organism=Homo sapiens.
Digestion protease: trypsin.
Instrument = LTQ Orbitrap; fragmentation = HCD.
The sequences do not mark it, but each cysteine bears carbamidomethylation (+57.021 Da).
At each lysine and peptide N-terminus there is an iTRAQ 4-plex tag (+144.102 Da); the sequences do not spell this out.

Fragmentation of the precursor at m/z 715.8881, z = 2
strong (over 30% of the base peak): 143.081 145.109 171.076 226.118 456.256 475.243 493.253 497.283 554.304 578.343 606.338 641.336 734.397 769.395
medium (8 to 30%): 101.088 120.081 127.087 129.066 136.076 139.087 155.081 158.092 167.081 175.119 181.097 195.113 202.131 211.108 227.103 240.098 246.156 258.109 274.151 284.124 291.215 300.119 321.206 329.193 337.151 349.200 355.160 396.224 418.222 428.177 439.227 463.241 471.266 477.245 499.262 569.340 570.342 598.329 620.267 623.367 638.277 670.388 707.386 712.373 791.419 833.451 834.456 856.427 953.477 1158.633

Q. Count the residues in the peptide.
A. Length: 11 residues.

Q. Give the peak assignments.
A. 175.119 -> y1 +R; 456.256 -> y4 +PPS; 569.340 -> y5 +L; 670.388 -> y6 +T; 833.451 -> y7 +Y; 274.151 -> b1 +E; 499.262 -> b3 +PQ; 598.329 -> b4 +V; 158.092 -> y1-NH3; 439.227 -> y4-NH3; 246.156 -> a1; 471.266 -> a3; 136.076 -> immonium Y; 145.109 -> intact tag

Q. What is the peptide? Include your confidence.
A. EPQVYTLPPSR (very high, 99%)

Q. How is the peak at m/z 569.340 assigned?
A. That's y5 at m/z 569.340, in other words the last 5 residues (LPPSR), charge 1+.